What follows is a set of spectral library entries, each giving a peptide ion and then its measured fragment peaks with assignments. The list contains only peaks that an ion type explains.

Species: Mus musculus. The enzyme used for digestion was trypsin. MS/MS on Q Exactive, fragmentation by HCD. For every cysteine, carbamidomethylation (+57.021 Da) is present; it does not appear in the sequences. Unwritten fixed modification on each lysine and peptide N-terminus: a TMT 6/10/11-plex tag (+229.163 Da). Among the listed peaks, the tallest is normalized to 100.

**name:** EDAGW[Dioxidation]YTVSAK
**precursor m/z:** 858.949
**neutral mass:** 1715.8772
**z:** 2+
mass;Height;annotation
136.076;3;imm. Y
230.170;100;intact tag
331.218;20;a1
347.135;2;internal AGW[Dioxidation]
359.213;28;b1
376.276;37;y1
447.313;17;y2
474.240;68;b2
534.345;29;y3
545.278;9;b3
602.299;6;b4
633.414;8;y4
734.461;9;y5
792.373;5;a5
820.368;13;b5
897.528;5;y6
955.435;6;a6
983.433;8;b6
1056.478;3;a7
1066.467;7;b7-H2O
1084.481;6;b7
1098.566;5;y7-NH3
1165.535;3;b8-H2O
1172.609;3;y8
1183.552;4;b8
1243.657;4;y9
1252.571;2;b9-H2O
1270.579;2;b9
1271.577;2;b9 M+1
$$$$
Estimated probability: 90%

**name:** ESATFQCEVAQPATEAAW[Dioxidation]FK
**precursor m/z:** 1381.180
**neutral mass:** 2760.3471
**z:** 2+
mass;Height;annotation
120.081;16;imm. F
169.097;5;internal PA
230.171;100;intact tag
272.071;11;internal CE-H2O
290.081;10;internal CE
331.219;31;a1
359.213;58;b1
376.276;51;y1
389.149;6;internal CEV
418.251;20;a2
446.245;60;b2
489.288;31;a3
499.273;6;b3-H2O
517.282;54;b3
523.345;35;y2
590.336;15;a4
600.319;24;b4-H2O
618.331;62;b4
724.388;38;y3-NH3
737.401;14;a5
741.416;21;y3
747.389;6;b5-H2O
765.398;21;b5
812.453;19;y4
865.462;5;a6
883.489;28;y5
893.455;31;b6
1012.536;5;y6
1025.490;12;a7
1053.489;11;b7
1113.575;6;y7
1154.529;14;a8
1182.530;27;b8
1281.679;37;y9
1352.635;11;b10
1480.706;13;b11
$$$$
Estimated probability: 90%

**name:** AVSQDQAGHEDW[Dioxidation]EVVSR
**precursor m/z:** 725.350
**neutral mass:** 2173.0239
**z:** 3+
mass;Height;annotation
101.071;11;imm. Q
110.072;100;imm. H
112.087;5;imm. R-NH3
158.093;11;y1-NH3
167.093;21;internal GH-CO
175.119;31;y1
195.088;20;internal GH
216.098;5;internal SQ
230.170;35;intact tag
239.114;7;internal HE-CO
244.093;12;internal QD
245.125;11;y2-NH3
249.098;5;internal HE-H2O
262.151;17;y2
267.109;10;internal HE
273.213;14;a1
301.207;46;b1
331.125;6;internal SQD
348.119;5;internal W[Dioxidation]E
361.220;12;y3
372.281;13;a2
400.276;59;b2
460.288;20;y4
463.146;7;internal EDW[Dioxidation]
469.298;11;b3-H2O
487.307;25;b3
562.287;7;b9++
587.372;5;a4
589.332;5;y5
594.768;5;y9++
597.354;5;b4-H2O
615.367;23;b4
684.323;6;b11++
730.393;62;b5
790.374;19;y6-NH3
807.400;23;y6
830.458;5;a6
857.878;5;b13++
858.378;6;b13++ M+1
858.453;19;b6
922.428;26;y7
929.491;13;b7
969.485;5;b8-NH3
986.510;23;b8
1033.460;9;y8-H2O
1051.471;26;y8
1245.552;8;y10
1246.555;9;y10 M+1
$$$$
Estimated probability: 90%

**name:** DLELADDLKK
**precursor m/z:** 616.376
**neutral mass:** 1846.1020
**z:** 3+
mass;Height;annotation
102.055;6;imm. E
230.170;100;intact tag
345.197;45;b1
376.276;73;y1
423.813;67;y3++
430.287;7;a2
458.282;14;b2
481.327;29;y4++
587.325;32;b3
630.902;7;y7++
700.409;10;b4
886.472;18;b6
1001.501;22;b7
$$$$
Estimated probability: 98%

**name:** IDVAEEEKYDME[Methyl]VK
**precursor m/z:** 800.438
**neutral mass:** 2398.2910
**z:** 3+
mass;Height;annotation
136.076;2;imm. Y
230.170;100;intact tag
315.260;16;a1
343.254;16;b1
376.276;40;y1
458.282;60;b2
475.344;13;y2
529.355;4;a3
539.340;7;b3-H2O
557.350;14;b3
618.403;6;y3
628.387;11;b4
636.357;3;internal KYD
686.891;5;b8++
692.900;6;y7++
749.443;24;y4
757.428;13;b5
821.942;4;y9++
825.935;23;b10++
864.470;6;y5
886.472;10;b6
891.456;6;b11++
921.982;5;y11++
962.984;6;b12++
971.516;6;y12++
1012.523;2;b13++
1015.517;5;b7
1027.536;6;y6
$$$$
Estimated probability: 90%